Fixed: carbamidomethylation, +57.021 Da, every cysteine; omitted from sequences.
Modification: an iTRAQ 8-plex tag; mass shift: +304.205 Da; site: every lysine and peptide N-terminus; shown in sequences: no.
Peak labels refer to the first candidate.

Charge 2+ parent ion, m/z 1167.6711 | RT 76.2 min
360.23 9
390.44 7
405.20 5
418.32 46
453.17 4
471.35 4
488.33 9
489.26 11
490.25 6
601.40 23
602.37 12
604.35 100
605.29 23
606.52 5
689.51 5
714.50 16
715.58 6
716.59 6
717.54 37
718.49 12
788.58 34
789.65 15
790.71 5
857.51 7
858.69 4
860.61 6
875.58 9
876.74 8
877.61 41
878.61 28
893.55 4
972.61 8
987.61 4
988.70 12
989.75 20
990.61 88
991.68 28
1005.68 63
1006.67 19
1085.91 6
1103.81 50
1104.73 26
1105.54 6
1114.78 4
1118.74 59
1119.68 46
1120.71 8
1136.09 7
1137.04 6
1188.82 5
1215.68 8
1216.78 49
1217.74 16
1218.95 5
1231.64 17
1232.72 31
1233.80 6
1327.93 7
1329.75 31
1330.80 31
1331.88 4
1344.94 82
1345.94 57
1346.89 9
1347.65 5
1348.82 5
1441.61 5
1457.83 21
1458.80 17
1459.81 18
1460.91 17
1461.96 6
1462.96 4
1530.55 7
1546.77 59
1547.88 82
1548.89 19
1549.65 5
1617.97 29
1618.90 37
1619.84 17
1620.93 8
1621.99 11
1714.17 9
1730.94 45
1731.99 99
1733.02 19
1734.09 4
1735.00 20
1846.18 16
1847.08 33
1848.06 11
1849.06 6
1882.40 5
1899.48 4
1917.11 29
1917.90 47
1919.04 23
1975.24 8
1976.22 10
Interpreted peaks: y4 360.23, y5 488.33, y6 601.40, y7 714.50, y8 877.61, y9 1005.68, y10 1118.74, y11 1231.64, y12 1344.94, y13 1459.81, y14 1546.77, y15 1617.97, y16 1730.94, y17 1846.18, y18 1917.11, b1 418.32, b2 489.26, b3 604.35, b4 717.54, b5 788.58, b6 875.58, b7 990.61, b8 1103.81, b9 1216.78, b10 1329.75, b11 1457.83, b14 1847.08, b15 1975.24, y8-NH3 860.61, y9-H2O 987.61, y9-NH3 988.70, y12-NH3 1327.93, y16-NH3 1714.17, b6-H2O 857.51, b7-H2O 972.61, a1 390.44, a4 689.51, a9 1188.82, y6 M+1 602.37, b3 M+1 605.29, y7 M+1 715.58, b4 M+1 718.49, b5 M+1 789.65, b6-H2O M+1 858.69, y8 M+1 878.61, b7 M+1 991.68, y9 M+1 1006.67, b8 M+1 1104.73, y10 M+1 1119.68, b9 M+1 1217.74, b10 M+1 1330.80, y12 M+1 1345.94, b11 M+1 1458.80, y13 M+1 1460.91, b14 M+1 1848.06, b15 M+1 1976.22
Match: LADLASDLLLQYLLQGGAR - 99%
Molecular formula: C98[13C]7H176N27[15N]O31
Precursor mass error: +0.6 ppm
Explained intensity: 71%
Backbone bonds with an ion: 15 of 18
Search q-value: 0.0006
From protein: Neurosecretory protein VGF (Vgf, P20156)
Order not shown by the fragments: G16-R19

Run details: The sample under study is from Rattus rattus. Sample details: material: INS-1E insulinoma cells; strain: INS-1E. Digestion was done with trypsin. Recorded with CID fragmentation (instrument: LTQ Orbitrap Velos). Fragment masses are of low resolution, good to about 0.5 m/z.